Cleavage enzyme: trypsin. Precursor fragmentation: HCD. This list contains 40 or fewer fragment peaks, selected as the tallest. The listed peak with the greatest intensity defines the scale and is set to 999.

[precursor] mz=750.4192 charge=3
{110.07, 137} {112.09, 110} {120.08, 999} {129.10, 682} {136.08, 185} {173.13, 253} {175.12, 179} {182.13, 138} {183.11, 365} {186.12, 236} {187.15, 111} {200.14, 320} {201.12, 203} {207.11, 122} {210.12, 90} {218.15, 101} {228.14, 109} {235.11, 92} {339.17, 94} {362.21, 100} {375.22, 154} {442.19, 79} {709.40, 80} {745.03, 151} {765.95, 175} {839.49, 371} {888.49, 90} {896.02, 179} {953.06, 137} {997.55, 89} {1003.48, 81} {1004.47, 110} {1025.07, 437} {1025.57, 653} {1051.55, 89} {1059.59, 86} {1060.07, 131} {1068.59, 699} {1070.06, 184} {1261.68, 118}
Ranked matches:
#1 ISGSNLFIRPIYAGNALSTVR (confidence 99%)
Modified residues: none
Chemical formula: C101H165N29O29
Precursor error: +1.3 ppm
Explained intensity: 70%
Bonds covered: 10 of 20
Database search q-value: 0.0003
Order not fixed by the main ion series: G3-N5, P10-I11, A13-V20
Peak annotations:
175.12,y1
888.49,y9
1051.55,y10
1261.68,y12
709.40,y13²⁺
765.95,y14²⁺
839.49,y15²⁺
896.02,y16²⁺
1025.07,y19²⁺
1068.59,y20²⁺
201.12,b2
1059.59,y20-H2O²⁺
1060.07,y20-NH3²⁺
183.11,b2-H2O
442.19,b5-NH3
173.13,a2
200.14,internal-NL-CO
207.11,internal-YA-CO
228.14,internal-NL
235.11,internal-YA
112.09,R-NH3 immonium
120.08,F immonium
136.08,Y immonium
1025.57,y19²⁺ iso1